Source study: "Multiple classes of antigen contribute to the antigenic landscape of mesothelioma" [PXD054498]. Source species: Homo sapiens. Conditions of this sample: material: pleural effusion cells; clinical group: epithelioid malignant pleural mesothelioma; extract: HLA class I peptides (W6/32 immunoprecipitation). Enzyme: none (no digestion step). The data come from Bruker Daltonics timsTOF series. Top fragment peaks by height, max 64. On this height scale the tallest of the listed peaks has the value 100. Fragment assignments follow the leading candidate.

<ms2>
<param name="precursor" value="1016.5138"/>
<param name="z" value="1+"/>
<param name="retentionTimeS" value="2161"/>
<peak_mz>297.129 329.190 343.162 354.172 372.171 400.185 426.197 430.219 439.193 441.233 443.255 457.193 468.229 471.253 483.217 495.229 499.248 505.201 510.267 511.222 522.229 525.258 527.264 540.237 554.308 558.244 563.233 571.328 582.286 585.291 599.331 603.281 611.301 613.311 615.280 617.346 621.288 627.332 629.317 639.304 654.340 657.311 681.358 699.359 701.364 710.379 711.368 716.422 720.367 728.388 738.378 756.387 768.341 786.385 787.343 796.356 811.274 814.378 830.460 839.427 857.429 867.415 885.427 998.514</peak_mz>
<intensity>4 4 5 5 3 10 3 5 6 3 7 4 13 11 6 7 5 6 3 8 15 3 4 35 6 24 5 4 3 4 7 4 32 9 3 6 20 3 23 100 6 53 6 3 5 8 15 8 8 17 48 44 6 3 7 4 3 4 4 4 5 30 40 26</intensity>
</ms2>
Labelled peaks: 343.16 (internal-EGGV), 400.19 (b5), 439.19 (b6-H2O), 457.19 (b6), 540.24 (b7-H2O), 558.24 (b7), 599.33 (y6-H2O), 617.35 (y6), 629.32 (a8), 639.30 (b8-H2O), 657.31 (b8), 716.42 (y7), 728.39 (a9), 738.38 (b9-H2O), 756.39 (b9), 830.46 (y9), 857.43 (a10), 867.42 (b10-H2O), 885.43 (b10), 998.51 (prec-H2O)
Assignment: GEGGVGTVVEL (high, 99%)
Mods: none | Elemental formula: C43H73N11O17 | Precursor error: -11.9 ppm | Explained intensity: 63% | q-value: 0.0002 | Source protein: E3 ubiquitin-protein ligase MIB2 (MIB2, Q96AX9) | Protein positions: 29-39